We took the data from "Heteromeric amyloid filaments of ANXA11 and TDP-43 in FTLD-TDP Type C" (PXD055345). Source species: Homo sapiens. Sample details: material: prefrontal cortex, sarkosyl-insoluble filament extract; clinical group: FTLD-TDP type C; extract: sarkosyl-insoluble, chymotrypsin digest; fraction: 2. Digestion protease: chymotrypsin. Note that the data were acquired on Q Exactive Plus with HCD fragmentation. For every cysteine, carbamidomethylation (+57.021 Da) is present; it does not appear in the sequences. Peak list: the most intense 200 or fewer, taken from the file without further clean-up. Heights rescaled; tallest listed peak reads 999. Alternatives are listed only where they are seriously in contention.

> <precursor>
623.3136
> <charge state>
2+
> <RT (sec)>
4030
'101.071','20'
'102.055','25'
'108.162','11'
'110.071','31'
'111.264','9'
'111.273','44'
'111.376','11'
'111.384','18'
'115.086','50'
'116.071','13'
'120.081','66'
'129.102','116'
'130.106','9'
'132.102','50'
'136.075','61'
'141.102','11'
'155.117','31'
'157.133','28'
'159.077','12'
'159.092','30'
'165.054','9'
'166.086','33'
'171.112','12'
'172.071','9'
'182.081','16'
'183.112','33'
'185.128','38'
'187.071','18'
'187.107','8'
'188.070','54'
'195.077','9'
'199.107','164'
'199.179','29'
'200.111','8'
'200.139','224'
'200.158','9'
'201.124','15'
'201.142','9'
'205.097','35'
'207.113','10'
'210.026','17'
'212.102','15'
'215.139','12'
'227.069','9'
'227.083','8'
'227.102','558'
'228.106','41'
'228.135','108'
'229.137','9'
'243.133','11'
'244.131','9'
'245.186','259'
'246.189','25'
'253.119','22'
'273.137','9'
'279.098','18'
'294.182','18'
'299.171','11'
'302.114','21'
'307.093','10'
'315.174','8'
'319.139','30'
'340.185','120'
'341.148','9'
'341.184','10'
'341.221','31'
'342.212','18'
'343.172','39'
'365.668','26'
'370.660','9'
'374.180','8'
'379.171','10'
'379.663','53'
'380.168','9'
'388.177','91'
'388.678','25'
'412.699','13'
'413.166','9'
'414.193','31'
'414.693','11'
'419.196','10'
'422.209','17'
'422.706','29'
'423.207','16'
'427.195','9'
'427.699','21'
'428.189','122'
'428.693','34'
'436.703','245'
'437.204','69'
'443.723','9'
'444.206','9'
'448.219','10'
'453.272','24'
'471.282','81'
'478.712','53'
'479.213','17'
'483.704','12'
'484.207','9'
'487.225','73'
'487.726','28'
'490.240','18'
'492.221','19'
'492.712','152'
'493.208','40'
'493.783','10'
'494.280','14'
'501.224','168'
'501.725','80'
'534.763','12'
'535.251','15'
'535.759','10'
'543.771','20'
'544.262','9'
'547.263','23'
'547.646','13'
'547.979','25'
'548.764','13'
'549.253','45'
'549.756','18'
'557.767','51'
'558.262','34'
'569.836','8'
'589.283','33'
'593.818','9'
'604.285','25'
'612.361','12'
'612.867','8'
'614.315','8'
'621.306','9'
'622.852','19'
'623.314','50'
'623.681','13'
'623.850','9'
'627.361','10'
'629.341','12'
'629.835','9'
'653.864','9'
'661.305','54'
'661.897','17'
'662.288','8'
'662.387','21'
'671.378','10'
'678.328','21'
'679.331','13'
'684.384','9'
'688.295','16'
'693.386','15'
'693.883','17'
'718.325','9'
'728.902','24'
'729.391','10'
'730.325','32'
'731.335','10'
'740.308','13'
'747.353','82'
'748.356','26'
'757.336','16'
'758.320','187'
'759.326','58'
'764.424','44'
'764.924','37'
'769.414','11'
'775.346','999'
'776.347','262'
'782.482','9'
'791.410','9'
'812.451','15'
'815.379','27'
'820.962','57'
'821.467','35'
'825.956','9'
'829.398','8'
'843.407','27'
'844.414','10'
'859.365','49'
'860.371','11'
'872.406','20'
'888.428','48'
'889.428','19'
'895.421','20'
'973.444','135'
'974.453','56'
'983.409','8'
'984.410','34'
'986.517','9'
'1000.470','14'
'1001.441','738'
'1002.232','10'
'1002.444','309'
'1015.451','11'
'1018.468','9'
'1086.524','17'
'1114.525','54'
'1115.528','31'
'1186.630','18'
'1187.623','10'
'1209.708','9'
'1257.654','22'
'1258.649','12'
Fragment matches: y1 = 132.102, y2 = 245.186, y4 = 471.282, b2 = 187.071, b3 = 343.172, b4 = 490.240, b5 = 547.263, b6 = 604.285, b7 = 661.305, b8 = 775.346, b8²⁺ = 388.177, b9 = 872.406, b9²⁺ = 436.703, b10 = 1001.441, b10²⁺ = 501.224, b11 = 1114.525, b11²⁺ = 557.767, y4-H2O = 453.272, b8-H2O = 757.336, b8-NH3 = 758.320, b8-H2O²⁺ = 379.171, b8-NH3²⁺ = 379.663, b9-H2O²⁺ = 427.699, b9-NH3²⁺ = 428.189, b10-NH3 = 984.410, b10-H2O²⁺ = 492.221, b10-NH3²⁺ = 492.712, b11-H2O²⁺ = 548.764, b11-NH3²⁺ = 549.253, a2 = 159.077, a3 = 315.174, a8 = 747.353, a10 = 973.444, a11 = 1086.524, precursor²⁺ = 623.314, int GN = 172.071, int PE-CO = 199.107, int FG = 205.097, int NP = 212.102, int EL-CO = 215.139, int PE = 227.102, int EL = 243.133, int FGGG = 319.139, int PEL = 340.185, Imm-E = 102.055, Imm-F = 120.081, int PE-CO M+1 = 200.111, int PE M+1 = 228.106, y2 M+1 = 246.189, b8-NH3²⁺ M+1 = 380.168, b8²⁺ M+1 = 388.678, b9-NH3²⁺ M+1 = 428.693, b9²⁺ M+1 = 437.204, b10²⁺ M+1 = 501.725, b11-NH3²⁺ M+1 = 549.756, a8 M+1 = 748.356, b8-NH3 M+1 = 759.326, b8 M+1 = 776.347, a10 M+1 = 974.453, b10 M+1 = 1002.444, b11 M+1 = 1115.528
Suggested sequence: GERFGGGNPELL
P(correct): 0.99
Molecular formula: C54H84N16O18
Monoisotopic mass: 1244.6149 Da
Mass error: -1.8 ppm
Explained intensity: 67%
Bond coverage: 10 of 11
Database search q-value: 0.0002
Protein match: Trifunctional enzyme subunit alpha, mitochondrial (HADHA, P40939)
Order taken from the database: G1-E2